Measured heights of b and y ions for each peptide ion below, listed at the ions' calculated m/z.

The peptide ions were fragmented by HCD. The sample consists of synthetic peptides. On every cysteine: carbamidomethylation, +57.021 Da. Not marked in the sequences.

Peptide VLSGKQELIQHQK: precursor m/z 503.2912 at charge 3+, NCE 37
(147.113,50) y1
(213.160,44) b2
(275.171,34) y2
(327.190,4) y5^2
(412.230,100) y3
(512.283,5) y8^2
(540.289,51) y4
(576.330,36) y9^2
(604.841,15) y10^2
(648.357,81) y11^2
(653.373,61) y5
(704.899,14) y12^2
(742.409,12) b7
(766.457,44) y6
(855.493,5) b8
(895.500,56) y7
(1023.558,36) y8

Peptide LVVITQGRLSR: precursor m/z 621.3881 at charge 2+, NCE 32
(175.119,38) y1
(213.160,100) b2
(262.151,6) y2
(312.228,54) b3
(358.712,5) y6^2
(375.235,9) y3
(409.236,7) y7^2
(425.312,5) b4
(465.778,16) y8^2
(515.312,46) y9^2
(526.360,3) b5
(531.336,1) y4
(564.846,21) y10^2
(588.358,8) y5
(716.416,8) y6
(817.464,21) y7
(867.541,6) b8
(930.548,17) y8
(980.625,2) b9
(1029.616,13) y9
(1067.657,20) b10

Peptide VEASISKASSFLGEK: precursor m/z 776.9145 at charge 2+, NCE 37
(147.113,28) y1
(229.118,100) b2
(276.155,7) y2
(300.155,36) b3
(333.177,43) y3
(387.187,22) b4
(446.261,27) y4
(483.766,3) y9^2
(500.271,3) b5
(527.282,7) y10^2
(593.329,18) y5
(627.340,8) y12^2
(662.859,11) y13^2
(680.361,16) y6
(715.398,4) b7
(727.380,4) y14^2
(767.393,34) y7
(786.436,3) b8
(838.430,60) y8
(873.468,2) b9
(966.525,28) y9
(1053.557,64) y10
(1166.642,13) y11
(1253.674,13) y12
(1324.711,8) y13

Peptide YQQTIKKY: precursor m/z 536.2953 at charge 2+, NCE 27
(182.081,17) y1
(292.129,90) b2
(310.176,37) y2
(390.734,5) y6^2
(420.188,13) b3
(438.271,24) y3
(445.758,46) b7^2
(454.764,49) y7^2
(521.235,10) b4
(551.355,12) y4
(634.320,7) b5
(652.403,34) y5
(780.461,100) y6
(890.509,11) b7
(908.520,18) y7

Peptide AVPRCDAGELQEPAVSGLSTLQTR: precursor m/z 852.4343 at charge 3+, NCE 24
(171.113,9) b2
(175.119,4) y1
(268.166,14) b3
(276.167,7) y2
(404.225,12) y3
(414.195,1) b8^2
(424.267,1) b4
(478.716,7) b9^2
(481.767,1) y9^2
(517.309,10) y4
(531.301,3) y10^2
(535.258,9) b10^2
(599.288,26) b11^2
(615.346,100) y12^2
(618.357,15) y5
(663.809,53) b12^2
(679.867,6) y13^2
(699.324,6) b6
(705.389,43) y6
(712.335,13) b13^2
(743.897,2) y14^2
(747.854,27) b14^2
(770.361,6) b7
(797.388,20) b15^2
(800.439,2) y15^2
(818.473,15) y7
(827.383,4) b8
(840.904,10) b16^2
(869.415,3) b17^2
(875.495,50) y8
(925.957,5) b18^2
(956.425,31) b9
(962.527,93) y9
(969.473,2) b19^2
(986.503,1) y19^2
(1061.595,23) y10
(1069.510,24) b10
(1076.539,1) b21^2
(1132.632,10) y11
(1140.568,1) b22^2
(1193.095,7) y22^2
(1197.568,22) b11
(1229.685,93) y12
(1326.611,65) b12
(1358.727,13) y13
(1423.663,1) b13
(1486.786,3) y14
(1494.701,2) b14
(1593.769,2) b15

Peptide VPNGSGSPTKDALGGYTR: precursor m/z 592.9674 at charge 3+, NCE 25
(175.119,3) y1
(197.128,13) b2
(311.171,5) b3
(455.225,3) b5
(490.762,3) y9^2
(496.251,9) y4
(520.754,14) b11^2
(553.273,75) y5
(556.273,20) b12^2
(589.812,15) y11^2
(599.278,6) b7
(612.815,16) b13^2
(661.839,14) y13^2
(666.357,33) y6
(705.355,10) y14^2
(733.865,41) y15^2
(737.394,18) y7
(751.368,5) b16^2
(790.887,100) y16^2
(797.379,15) b9
(839.413,50) y17^2
(852.421,24) y8

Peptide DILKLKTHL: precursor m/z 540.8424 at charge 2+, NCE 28
(132.102,11) y1
(229.118,70) b2
(269.161,29) y2
(342.202,15) b3
(370.208,16) y3
(426.787,90) y7^2
(470.297,5) b4
(475.295,100) b8^2
(483.329,27) y8^2
(498.303,27) y4
(583.381,18) b5
(611.388,63) y5
(711.476,6) b6
(739.482,72) y6
(812.524,9) b7
(852.567,50) y7

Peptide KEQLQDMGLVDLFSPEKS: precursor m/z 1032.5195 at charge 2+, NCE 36
(234.145,62) y2
(258.145,17) b2
(363.187,9) y3
(386.203,20) b3
(460.240,100) y4
(499.287,14) b4
(522.263,3) b9^2
(547.272,56) y5
(571.797,1) b10^2
(627.346,11) b5
(629.311,6) b11^2
(685.853,1) b12^2
(694.341,13) y6
(742.373,20) b6
(807.425,16) y7
(873.413,9) b7
(922.452,13) y8
(930.435,6) b8
(1021.520,9) y9
(1043.519,11) b9
(1134.604,3) y10
(1142.587,8) b10
(1191.626,11) y11
(1257.614,11) b11
(1322.666,7) y12
(1370.698,4) b12
(1437.693,4) y13
(1517.767,1) b13
(1604.799,1) b14

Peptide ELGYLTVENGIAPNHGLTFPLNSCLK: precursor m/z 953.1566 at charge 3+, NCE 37
(147.113,24) y1
(243.134,35) b2
(260.197,21) y2
(300.155,41) b3
(420.228,17) y3
(463.219,10) b4
(507.260,31) y4
(576.303,13) b5
(621.302,33) y5
(693.864,13) y12^2
(734.387,9) y6
(799.411,26) y14^2
(831.439,100) y7
(833.415,10) b16^2
(834.930,13) y15^2
(978.508,37) y8
(1079.555,20) y9
(1141.583,10) y21^2
(1192.639,10) y10
(1249.661,32) y11
(1386.720,13) y12
(1597.816,28) y14